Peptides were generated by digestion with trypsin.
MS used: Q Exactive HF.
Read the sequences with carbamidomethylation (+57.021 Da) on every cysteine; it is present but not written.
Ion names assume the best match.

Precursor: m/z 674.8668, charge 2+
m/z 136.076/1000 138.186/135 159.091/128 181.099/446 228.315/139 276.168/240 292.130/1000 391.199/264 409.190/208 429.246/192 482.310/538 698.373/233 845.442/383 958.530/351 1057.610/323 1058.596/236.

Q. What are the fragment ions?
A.
- 482.310: y4
- 698.373: y6
- 845.442: y7
- 958.530: y8
- 1057.610: y9
- 292.130: b2
- 391.199: b3
- 136.076: imm Y

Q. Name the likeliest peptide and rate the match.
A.
1. YQVLFSEPLPR | 99%